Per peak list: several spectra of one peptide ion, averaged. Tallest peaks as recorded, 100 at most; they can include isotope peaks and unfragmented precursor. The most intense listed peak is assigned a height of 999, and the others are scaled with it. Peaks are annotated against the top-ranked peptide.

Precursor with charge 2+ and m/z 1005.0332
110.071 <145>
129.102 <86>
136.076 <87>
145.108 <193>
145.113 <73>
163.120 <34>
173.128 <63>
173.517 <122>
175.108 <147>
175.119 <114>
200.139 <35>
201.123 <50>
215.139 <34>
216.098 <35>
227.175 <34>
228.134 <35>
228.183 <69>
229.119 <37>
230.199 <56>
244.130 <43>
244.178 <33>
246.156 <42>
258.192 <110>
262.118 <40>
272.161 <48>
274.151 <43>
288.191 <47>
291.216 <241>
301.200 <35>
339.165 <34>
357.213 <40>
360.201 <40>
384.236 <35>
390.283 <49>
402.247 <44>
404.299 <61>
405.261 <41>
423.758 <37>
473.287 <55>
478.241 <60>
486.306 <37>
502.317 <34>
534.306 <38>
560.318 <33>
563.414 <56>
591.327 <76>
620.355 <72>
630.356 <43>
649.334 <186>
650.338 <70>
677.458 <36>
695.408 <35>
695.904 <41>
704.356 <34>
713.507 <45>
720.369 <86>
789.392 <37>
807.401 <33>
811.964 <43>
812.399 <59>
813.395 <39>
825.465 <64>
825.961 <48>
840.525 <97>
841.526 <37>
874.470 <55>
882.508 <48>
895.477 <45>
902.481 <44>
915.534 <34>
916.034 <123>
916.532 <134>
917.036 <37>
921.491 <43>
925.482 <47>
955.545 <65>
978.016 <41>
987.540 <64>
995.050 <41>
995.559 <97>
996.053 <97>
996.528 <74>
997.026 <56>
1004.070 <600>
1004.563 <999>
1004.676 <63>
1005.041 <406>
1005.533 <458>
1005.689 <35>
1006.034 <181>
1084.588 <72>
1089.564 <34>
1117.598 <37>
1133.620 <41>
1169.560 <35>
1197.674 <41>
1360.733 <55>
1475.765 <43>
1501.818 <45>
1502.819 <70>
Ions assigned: {"291.216": "y1 +K[+144.1021]", "563.414": "y2 +K[+144.1021]", "677.458": "y3 +N", "840.525": "y4 +Y", "955.545": "y5 +D", "1084.588": "y6 +E", "1197.674": "y7 +L", "1360.733": "y8 +Y", "1475.765": "y9 +D", "258.192": "b1 +[+144.1021]-L", "405.261": "b2 +F", "534.306": "b3 +E", "649.334": "b4 +D", "812.399": "b5 +Y", "925.482": "b6 +L", "1169.560": "b8 +ED", "230.199": "a1", "996.528": "precursor-NH3 2+", "1005.041": "precursor 2+", "136.076": "imm(Y)", "145.108": "tag ion", "650.338": "b4 iso1", "813.395": "b5 iso1", "841.526": "y4 iso1", "997.026": "precursor-NH3 2+ iso1", "1005.533": "precursor 2+ iso1", "1006.034": "precursor 2+ iso2"}
Assignment: [+144.1021]-LFEDYLEDYNK[+144.1021]K[+144.1021], firm
PTMs: an iTRAQ 4-plex tag on the N-terminus, an iTRAQ 4-plex tag on K11 and an iTRAQ 4-plex tag on K12 | Monoisotopic mass: 2008.0519 Da | Cleavages seen: 11 of 11 | Residues the ladder does not order: none

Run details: The specimen is from Plasmodium falciparum. Fragmentation type: HCD.